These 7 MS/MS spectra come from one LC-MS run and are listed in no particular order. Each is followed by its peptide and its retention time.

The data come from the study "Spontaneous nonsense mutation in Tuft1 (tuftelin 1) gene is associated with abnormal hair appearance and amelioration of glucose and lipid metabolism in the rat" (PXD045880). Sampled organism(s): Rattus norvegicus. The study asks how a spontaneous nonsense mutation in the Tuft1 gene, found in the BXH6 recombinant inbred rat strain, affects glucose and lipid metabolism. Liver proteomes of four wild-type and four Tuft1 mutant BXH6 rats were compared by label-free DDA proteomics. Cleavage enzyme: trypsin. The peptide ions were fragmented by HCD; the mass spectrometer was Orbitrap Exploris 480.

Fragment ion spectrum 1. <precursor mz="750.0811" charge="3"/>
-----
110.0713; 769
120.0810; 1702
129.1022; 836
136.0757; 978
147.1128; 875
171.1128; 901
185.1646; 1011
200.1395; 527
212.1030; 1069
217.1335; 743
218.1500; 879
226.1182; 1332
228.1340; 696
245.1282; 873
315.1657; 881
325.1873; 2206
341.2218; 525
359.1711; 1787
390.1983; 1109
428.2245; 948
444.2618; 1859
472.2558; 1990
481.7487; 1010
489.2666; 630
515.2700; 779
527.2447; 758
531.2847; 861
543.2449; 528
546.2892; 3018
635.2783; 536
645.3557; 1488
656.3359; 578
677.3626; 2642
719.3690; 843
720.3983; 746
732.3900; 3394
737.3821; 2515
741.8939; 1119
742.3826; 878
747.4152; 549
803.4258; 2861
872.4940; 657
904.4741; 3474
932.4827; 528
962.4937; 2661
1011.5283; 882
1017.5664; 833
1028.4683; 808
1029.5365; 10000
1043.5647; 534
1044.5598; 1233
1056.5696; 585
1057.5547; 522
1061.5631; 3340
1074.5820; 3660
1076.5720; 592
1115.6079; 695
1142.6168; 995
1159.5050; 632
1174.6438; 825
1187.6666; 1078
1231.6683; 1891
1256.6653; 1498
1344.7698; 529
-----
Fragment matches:
y(12): 1074.58
y(10): 904.47
y(8): 732.39
b(11): 1061.56
y(6): 546.29
y(9): 803.43
b(10): 962.49
b(8): 737.38
internal PQV: 325.19
b(13): 1231.67
y(7): 645.36
internal PQ: 226.12
y(4): 390.20
y(13): 1187.67
b(2): 171.11
b(4): 315.17
y(2): 218.15
y(1): 147.11
b(8)-H2O: 719.37
y(1)-H2O: 129.10
y(11): 1017.57
b(12): 1174.64
b(6): 527.24
b(3): 228.13
y(5): 489.27
y(12)-H2O: 1056.57
y(16)-H2O++: 747.42
a(3): 200.14
y(12)-NH3: 1057.55
Peptide: LGGSPDPLPQVIGLTASVGVGDAK - high, 99%
Retention time: 112.0 min

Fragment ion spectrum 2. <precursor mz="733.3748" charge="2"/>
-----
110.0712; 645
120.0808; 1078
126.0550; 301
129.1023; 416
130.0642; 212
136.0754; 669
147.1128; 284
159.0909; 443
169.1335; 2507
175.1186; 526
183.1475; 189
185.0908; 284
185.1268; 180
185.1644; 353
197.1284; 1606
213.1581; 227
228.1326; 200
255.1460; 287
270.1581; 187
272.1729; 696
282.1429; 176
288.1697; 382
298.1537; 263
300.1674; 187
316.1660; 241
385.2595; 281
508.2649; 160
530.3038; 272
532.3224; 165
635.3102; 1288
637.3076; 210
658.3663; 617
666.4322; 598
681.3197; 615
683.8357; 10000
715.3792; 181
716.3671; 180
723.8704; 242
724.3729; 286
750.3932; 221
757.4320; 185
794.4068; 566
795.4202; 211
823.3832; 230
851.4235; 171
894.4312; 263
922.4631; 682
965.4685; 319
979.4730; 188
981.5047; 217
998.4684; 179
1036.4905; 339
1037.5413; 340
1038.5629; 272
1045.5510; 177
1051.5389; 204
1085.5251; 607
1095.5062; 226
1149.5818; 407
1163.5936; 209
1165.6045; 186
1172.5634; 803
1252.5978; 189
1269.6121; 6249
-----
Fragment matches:
y(11)++: 683.84
y(10): 1269.61
a(2): 169.13
b(2): 197.13
y(10)++: 635.31
immonium F: 120.08
y(9): 1172.56
y(2): 272.17
y(7): 922.46
immonium Y: 136.08
y(5): 681.32
y(8): 1085.53
y(6): 794.41
y(1): 175.12
y(2)-NH3: 255.15
p-H2O++: 724.37
internal PS: 185.09
y(3): 385.26
y(10)-NH3: 1252.60
internal PPS: 282.14
y(4): 532.32
Peptide: VPPSYQLC(+45.99)FIPR - high, 99%
Retention time: 100.4 min

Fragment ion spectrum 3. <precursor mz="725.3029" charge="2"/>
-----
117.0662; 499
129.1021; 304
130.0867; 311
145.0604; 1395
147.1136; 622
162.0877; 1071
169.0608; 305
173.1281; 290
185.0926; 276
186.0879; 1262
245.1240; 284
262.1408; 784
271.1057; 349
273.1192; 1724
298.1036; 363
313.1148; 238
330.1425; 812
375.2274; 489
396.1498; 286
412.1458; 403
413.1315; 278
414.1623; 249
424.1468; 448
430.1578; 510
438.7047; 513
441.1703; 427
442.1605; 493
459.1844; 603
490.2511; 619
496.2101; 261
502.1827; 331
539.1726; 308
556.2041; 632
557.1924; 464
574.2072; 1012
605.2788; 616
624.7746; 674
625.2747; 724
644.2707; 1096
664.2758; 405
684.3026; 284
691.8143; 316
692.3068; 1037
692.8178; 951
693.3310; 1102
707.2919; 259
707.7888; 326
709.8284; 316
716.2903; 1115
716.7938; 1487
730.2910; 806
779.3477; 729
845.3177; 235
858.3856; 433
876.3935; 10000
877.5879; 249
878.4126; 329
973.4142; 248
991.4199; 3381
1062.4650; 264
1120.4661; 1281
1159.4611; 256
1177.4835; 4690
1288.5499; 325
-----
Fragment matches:
y(8): 876.39
y(11): 1177.48
y(9): 991.42
b(3): 273.12
p-NH3++: 716.79
b(2): 145.06
y(10): 1120.47
internal GQ: 186.09
p-H2O++: 716.29
y(12)-H2O++: 644.27
y(6): 692.31
b(6): 574.21
b(4): 330.14
y(2): 262.14
y(7): 779.35
b(6)-H2O: 556.20
y(1): 147.11
y(4): 490.25
y(5): 605.28
b(5): 459.18
y(8)++: 438.70
internal QGED: 430.16
a(2): 117.07
b(5)-NH3: 442.16
y(3): 375.23
b(6)-NH3: 557.19
y(8)-H2O: 858.39
b(5)-H2O: 441.17
y(1)-NH3: 130.09
y(1)-H2O: 129.10
a(3): 245.12
internal PS: 185.09
y(9)++: 496.21
y(11)-H2O: 1159.46
y(9)-H2O: 973.41
b(4)-NH3: 313.11
b(9): 845.32
Peptide: SGQGEDPSSDDLDK - high, 99%
Retention time: 26.2 min

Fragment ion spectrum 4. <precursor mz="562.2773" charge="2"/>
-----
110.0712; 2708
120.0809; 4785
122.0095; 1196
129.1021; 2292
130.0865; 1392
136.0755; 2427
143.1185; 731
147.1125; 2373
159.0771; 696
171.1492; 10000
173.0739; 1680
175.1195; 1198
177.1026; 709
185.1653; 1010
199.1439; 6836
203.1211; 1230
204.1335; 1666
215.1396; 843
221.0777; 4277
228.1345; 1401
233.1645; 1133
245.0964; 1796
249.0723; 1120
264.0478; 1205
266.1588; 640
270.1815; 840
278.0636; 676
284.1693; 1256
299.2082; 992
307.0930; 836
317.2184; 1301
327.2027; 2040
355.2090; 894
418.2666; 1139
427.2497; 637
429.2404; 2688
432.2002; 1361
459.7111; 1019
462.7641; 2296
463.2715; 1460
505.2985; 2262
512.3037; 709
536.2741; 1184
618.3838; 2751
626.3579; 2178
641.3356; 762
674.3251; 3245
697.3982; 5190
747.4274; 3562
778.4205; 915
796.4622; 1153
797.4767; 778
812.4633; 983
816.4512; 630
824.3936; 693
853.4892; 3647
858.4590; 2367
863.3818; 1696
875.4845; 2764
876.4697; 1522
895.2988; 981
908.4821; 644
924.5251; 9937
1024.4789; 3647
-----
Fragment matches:
a(2): 221.08
y(9): 1024.48
y(7): 747.43
y(8): 875.48
y(6): 618.38
y(8)-H2O++: 429.24
y(1): 147.11
y(8)-NH3: 858.46
y(1)-H2O: 129.10
y(5): 505.30
y(2): 204.13
y(1)-NH3: 130.09
y(3): 317.22
y(4): 418.27
b(2): 249.07
y(3)-H2O: 299.21
Peptide: VC(+45.99)QELSTLGK - high, 99%
Retention time: 60.1 min

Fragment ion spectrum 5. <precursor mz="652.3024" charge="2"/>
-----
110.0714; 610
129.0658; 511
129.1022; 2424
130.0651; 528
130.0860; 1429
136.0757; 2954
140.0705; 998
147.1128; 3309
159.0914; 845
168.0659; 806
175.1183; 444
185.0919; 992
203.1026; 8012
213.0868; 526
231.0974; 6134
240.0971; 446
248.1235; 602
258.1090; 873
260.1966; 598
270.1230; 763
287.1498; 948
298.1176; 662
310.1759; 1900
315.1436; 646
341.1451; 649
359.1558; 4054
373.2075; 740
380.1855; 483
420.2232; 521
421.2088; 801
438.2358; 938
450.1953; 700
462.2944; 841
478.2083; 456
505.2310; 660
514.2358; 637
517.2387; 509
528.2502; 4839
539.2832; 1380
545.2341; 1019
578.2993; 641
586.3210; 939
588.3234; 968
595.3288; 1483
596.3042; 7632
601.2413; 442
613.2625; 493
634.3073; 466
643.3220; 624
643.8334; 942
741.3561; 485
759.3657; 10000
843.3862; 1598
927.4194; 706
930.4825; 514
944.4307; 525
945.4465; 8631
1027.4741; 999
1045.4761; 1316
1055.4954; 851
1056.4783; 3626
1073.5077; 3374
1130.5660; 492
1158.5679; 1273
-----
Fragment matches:
y(6): 759.37
y(7): 945.45
a(2): 203.10
y(5): 596.30
b(2): 231.10
y(8)-H2O++: 528.25
b(3): 359.16
y(8)-NH3: 1056.48
y(8): 1073.51
y(1): 147.11
immonium Y: 136.08
y(1)-H2O: 129.10
y(2): 310.18
y(1)-NH3: 130.09
y(4): 539.28
b(4): 545.23
internal QW-CO: 287.15
y(3): 438.24
internal EQ: 258.11
y(8)-H2O: 1055.50
immonium W: 159.09
y(3)-NH3: 421.21
internal YGTQ: 450.20
b(3)-H2O: 341.15
internal QW: 315.14
y(5)-H2O: 578.30
b(2)-H2O: 213.09
y(3)-H2O: 420.22
a(4): 517.24
y(6)-H2O: 741.36
y(6)++: 380.19
internal QWY: 478.21
internal EQ-H2O: 240.10
Peptide: TEQWYGTQYK - high, 99%
Retention time: 44.9 min

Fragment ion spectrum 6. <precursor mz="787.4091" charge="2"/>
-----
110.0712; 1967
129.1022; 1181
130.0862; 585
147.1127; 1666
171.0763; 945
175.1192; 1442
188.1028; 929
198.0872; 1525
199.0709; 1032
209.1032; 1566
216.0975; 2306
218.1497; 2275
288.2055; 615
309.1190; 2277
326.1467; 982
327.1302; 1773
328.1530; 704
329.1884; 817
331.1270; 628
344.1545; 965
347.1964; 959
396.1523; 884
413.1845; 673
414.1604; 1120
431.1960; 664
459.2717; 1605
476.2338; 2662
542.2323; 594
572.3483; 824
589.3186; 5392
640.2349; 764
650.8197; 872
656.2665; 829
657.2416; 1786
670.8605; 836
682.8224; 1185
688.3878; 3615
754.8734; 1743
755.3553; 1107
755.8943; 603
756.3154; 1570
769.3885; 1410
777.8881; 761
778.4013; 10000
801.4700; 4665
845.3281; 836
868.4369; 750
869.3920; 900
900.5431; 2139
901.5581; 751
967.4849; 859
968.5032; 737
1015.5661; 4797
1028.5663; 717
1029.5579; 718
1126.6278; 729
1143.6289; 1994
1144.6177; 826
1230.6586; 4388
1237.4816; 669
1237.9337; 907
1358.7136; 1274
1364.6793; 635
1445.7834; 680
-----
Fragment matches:
p-H2O++: 778.40
y(5): 589.32
y(9): 1015.57
y(7): 801.47
y(11): 1230.66
y(6): 688.39
y(4): 476.23
b(2): 216.10
y(2): 218.15
y(8): 900.54
y(10): 1143.63
b(6)-NH3: 657.24
b(3)-NH3: 327.13
y(1): 147.11
b(7)-NH3: 756.32
b(2)-H2O: 198.09
y(12): 1358.71
y(1)-H2O: 129.10
b(4)-NH3: 414.16
b(2)-NH3: 199.07
b(3)-H2O: 326.15
b(3): 344.15
y(3): 347.20
a(2): 188.10
b(8)-NH3: 869.39
b(9)-H2O: 967.48
y(12)-H2O++: 670.86
b(6)-H2O: 656.27
internal SQD: 331.13
y(1)-NH3: 130.09
Peptide: QSQSQDVLVLEEAK - high, 99%
Retention time: 60.7 min

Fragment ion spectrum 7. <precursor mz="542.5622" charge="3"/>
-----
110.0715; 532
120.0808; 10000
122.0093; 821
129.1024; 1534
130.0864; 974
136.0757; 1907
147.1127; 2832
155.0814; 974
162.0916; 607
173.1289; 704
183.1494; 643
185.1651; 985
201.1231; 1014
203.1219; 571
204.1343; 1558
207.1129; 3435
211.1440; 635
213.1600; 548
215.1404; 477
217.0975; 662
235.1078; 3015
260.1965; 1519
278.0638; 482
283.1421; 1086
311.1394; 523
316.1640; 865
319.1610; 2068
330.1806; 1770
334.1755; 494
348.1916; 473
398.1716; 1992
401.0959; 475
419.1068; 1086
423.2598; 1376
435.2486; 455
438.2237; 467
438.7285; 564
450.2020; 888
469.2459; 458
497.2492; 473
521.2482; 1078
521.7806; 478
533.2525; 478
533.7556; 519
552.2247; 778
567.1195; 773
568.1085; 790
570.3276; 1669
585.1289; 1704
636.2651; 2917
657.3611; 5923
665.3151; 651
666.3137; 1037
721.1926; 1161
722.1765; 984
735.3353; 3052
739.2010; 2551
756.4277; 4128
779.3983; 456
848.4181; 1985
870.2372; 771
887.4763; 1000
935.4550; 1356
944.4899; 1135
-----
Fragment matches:
immonium F: 120.08
y(5): 657.36
y(6): 756.43
internal SF-CO: 207.11
internal SF: 235.11
y(1): 147.11
b(7): 739.20
internal SFY: 398.17
immonium Y: 136.08
b(5): 585.13
y(4): 570.33
y(1)-H2O: 129.10
y(2): 260.20
y(3): 423.26
b(7)-H2O: 721.19
y(8): 944.49
internal FY-CO: 283.14
b(4)-NH3: 419.11
y(7): 887.48
b(7)-NH3: 722.18
y(1)-NH3: 130.09
internal PG: 155.08
internal VSF-H2O: 316.16
b(5)-H2O: 567.12
b(8): 870.24
internal SF-H2O: 217.10
internal FY: 311.14
internal VSF: 334.18
b(2): 278.06
Peptide: QC(+45.99)TGC(+45.99)PGMVSFYIK - high, 99%
Retention time: 104.0 min